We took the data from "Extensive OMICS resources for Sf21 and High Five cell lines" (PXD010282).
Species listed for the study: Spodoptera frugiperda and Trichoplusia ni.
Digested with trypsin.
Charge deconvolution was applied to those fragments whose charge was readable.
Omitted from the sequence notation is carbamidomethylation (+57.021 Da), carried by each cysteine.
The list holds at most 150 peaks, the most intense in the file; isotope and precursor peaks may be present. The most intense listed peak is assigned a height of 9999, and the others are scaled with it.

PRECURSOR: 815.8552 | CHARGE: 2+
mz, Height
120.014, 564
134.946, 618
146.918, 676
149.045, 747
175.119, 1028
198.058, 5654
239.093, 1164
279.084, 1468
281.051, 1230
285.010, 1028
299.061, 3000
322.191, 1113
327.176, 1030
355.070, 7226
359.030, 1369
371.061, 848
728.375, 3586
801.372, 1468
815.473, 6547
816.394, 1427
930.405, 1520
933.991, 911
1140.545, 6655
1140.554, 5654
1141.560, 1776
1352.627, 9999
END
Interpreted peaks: 175.119 y1 +R, 801.372 y7, 930.405 y8 +E, 1140.545 y10 +PL, 1352.627 y12 +PD, 279.084 b2 +MM[Oxidation]
Peptide call: MM[Oxidation]PDPLEHATGMER - 0.55; or M[Oxidation]MPDPLEHATGMER - 0.35
The site of the modification is ambiguous.